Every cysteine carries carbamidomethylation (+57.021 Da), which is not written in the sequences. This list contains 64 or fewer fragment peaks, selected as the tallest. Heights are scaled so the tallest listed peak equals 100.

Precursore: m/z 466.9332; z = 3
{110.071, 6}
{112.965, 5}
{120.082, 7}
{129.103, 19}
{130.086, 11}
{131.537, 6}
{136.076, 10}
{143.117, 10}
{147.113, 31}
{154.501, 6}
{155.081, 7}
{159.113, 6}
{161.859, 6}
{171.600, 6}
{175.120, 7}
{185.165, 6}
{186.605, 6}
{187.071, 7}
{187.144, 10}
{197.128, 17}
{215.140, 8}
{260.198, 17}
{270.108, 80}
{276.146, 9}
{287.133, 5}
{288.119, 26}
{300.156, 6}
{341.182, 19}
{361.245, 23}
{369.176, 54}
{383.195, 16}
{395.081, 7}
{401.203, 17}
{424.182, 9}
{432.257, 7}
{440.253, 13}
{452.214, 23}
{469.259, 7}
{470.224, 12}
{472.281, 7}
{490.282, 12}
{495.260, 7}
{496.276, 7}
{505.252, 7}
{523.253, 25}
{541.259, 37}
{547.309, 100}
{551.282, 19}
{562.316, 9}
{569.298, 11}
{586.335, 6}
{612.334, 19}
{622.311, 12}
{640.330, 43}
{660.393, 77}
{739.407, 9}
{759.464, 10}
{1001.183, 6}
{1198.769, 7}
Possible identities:
#1 VPGN[Deamidated]VTAVLGETLK (0.95)
Organism: Homo sapiens | Stretches of unproven order: V1-P2, G3-N4, V5-T6
Peaks accounted for: 147.11 is y1, 260.20 is y2, 361.25 is y3, 490.28 is y4, 547.31 is y5, 660.39 is y6, 759.46 is y7, 197.13 is b2, 369.18 is b4, 569.30 is b6, 640.33 is b7, 129.10 is y1-H2O, 130.09 is y1-NH3, 472.28 is y4-H2O, 551.28 is b6-H2O, 341.18 is a4, 612.33 is a7, 155.08 is internal PG, 187.07 is internal GE, 187.14 is internal TL-CO, 215.14 is internal TL, 270.11 is internal PGN[Deamidated], 288.12 is internal GET, 300.16 is internal LGE, 401.20 is internal LGET, 470.22 is internal PGN[Deamidated]VT, 541.26 is internal PGN[Deamidated]VTA

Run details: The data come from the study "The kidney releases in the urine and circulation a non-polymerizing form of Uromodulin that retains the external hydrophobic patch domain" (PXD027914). Organism of origin: Homo sapiens. Recorded for this sample: material: urine; method: Orbitrap Exploris 480, FAIMS 3 compensation voltages, 180 min gradient. Enzyme: trypsin. Fragmentation method: HCD.